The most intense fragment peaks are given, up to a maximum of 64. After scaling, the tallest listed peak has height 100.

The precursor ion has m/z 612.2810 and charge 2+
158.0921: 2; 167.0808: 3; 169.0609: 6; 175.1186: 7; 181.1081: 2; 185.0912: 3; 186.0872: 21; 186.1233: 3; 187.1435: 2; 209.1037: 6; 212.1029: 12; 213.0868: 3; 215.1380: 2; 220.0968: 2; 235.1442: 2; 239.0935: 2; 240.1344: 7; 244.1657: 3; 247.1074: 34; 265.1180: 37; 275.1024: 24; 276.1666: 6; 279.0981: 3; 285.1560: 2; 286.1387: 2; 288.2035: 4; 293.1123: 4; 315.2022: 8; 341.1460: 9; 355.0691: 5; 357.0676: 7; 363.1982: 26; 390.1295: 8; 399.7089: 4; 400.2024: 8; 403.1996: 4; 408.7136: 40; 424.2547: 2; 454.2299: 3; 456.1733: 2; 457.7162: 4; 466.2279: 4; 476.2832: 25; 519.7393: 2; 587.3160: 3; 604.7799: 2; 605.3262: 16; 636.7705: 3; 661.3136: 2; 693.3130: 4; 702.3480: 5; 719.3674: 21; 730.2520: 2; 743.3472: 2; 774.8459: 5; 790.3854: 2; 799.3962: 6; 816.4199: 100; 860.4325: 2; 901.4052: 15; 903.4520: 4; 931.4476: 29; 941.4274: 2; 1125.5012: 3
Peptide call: EYDPNELSTR - 99%
Calculated monoisotopic mass: 1222.5466 Da | Cleavages seen: 8 of 9 | Source protein: Transcription termination factor Rho (rho, O67031) | Residues: 167-176 | Species: Aquifex aeolicus | Precursor neutral mass: 1222.547 Da | Residues whose order the peaks leave open: E1-Y2
Matched peaks:
816.4199	y7
408.7136	y7++
265.1180	a2
931.4476	y8
363.1982	y3
476.2832	y4
275.1024	b2-H2O
719.3674	y6
605.3262	y5
212.1029	PN internal
341.1460	PNE internal
400.2024	y7-NH3++
390.1295	b3-H2O
175.1186	y1
799.3962	y7-NH3
276.1666	y2
702.3480	y6-NH3
399.7089	y7-H2O++
293.1123	b2
466.2279	y8++
457.7162	y8-NH3++
587.3160	y5-H2O
185.0912	DP-CO internal
454.2299	PNEL internal
279.0981	YD internal
213.0868	DP internal
158.0921	y1-NH3
456.1733	DPNE internal

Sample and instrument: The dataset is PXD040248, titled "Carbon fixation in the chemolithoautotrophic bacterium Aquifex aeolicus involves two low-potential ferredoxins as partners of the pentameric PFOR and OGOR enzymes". Sample origin: Aquifex aeolicus. Sample details: strain: VF5; material: cells; medium: SME mineral medium with thiosulfate under H2/CO2; time: late exponential phase; extract: total protein extract (5% SDS), S-Trap digestion. The proteins underwent trypsin digestion. The fragmentation method was HCD, and the measurements were made on Q Exactive.